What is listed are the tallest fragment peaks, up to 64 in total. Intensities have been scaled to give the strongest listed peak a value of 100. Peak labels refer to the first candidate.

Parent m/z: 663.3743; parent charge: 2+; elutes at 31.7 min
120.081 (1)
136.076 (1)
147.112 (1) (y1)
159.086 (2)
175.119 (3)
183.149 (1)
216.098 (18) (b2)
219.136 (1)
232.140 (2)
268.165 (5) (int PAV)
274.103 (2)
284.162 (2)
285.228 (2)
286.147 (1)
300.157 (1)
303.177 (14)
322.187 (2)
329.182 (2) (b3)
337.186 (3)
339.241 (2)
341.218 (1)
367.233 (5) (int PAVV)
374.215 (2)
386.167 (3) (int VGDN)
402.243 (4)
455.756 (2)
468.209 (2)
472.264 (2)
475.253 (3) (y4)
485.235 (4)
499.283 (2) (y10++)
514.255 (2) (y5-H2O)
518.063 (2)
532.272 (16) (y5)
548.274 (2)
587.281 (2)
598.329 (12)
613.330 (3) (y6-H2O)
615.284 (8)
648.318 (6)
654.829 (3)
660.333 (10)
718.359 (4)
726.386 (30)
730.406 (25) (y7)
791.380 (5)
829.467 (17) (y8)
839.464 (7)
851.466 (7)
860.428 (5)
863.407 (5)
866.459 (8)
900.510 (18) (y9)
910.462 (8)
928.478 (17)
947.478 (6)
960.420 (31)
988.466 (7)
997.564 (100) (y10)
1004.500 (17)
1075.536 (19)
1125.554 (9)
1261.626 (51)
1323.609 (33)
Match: TNLPAVVVGDNVK [almost certain]
PTMs: none | Theoretical neutral mass: 1324.7351 Da | Mass error: -0.8 ppm | Share of listed intensity explained: 37% | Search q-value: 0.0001 | Source protein: Uncharacterized protein (CHLRE_17g734450v5, A8IW44) | Protein positions: 41-53 | Taxon: Chlamydomonas reinhardtii
Probable second peptide in the scan: RVINDQLAAGSSLEEVAGR, charge 3, m/z 662.35; its peaks: 175.12 (y1), 232.14 (y2), 303.18 (y3), 402.24 (y4), 598.33 (b5), 660.33 (y6), 726.39 (b6), 947.48 (y9), 1004.50 (y10), 1075.54 (y11)

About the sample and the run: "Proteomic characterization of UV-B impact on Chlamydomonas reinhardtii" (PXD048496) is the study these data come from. The origin of the sample is Chlamydomonas reinhardtii. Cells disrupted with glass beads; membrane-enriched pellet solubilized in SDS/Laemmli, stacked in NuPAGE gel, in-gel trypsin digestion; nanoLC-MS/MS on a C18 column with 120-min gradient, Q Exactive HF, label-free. Sample conditions: material: cells, membrane-enriched pellet; treatment: control (UV-B blocked); time: 16 h; medium: High Salt Medium. Proteins were digested with trypsin. Acquisition instrument: Q Exactive HF.